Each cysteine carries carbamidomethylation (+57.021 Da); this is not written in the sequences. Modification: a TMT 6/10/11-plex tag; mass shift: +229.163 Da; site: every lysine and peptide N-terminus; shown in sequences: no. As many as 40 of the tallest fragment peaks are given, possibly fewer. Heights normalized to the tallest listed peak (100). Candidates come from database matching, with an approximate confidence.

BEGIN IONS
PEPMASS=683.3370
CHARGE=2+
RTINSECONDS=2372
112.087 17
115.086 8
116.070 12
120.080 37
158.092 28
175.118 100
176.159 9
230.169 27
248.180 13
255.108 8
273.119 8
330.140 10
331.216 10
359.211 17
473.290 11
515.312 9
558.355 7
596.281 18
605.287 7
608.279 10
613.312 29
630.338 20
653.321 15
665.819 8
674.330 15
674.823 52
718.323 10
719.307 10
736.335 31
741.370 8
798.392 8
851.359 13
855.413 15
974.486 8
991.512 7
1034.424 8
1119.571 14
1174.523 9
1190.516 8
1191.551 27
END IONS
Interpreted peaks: 175.118 [y1], 674.823 [prec-NH3 2+], 120.080 [imm F], 736.335 [y7], 613.312 [b3-NH3], 158.092 [y1-NH3], 230.169 [intact tag], 1191.551 [b9], 630.338 [b3], 596.281 [b9 2+], 112.087 [imm R-NH3], 359.211 [b1], 855.413 [b6-NH3], 674.330 [prec-H2O 2+], 851.359 [y8], 330.140 [y3-NH3], 331.216 [a1], 718.323 [y7-H2O], 608.279 [y6], 719.307 [y7-NH3], 1174.523 [b9-NH3], 515.312 [b2], 273.119 [y2-NH3], 798.392 [b5-NH3], 741.370 [b4-NH3]
Proposed sequence: ERDQGGFGDR
Confidence in the match: 99%
Mods: only the fixed ones; Elemental formula: C53[13C]4H89N18[15N]O20; Mass error: -3.0 ppm; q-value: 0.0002; Protein match: Far upstream element-binding protein 2 (KHSRP, Q92945); Position in protein: 305-314; Taxon: Homo sapiens; Precursor neutral mass: 1364.659 Da

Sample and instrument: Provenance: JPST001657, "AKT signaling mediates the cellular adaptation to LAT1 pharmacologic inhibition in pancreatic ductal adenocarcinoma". The sample analysed here came from Homo sapiens. Sample details: strain: MIA PaCa-2; material: cells. Proteins were digested with trypsin. The experiment used Q Exactive as its mass spectrometer.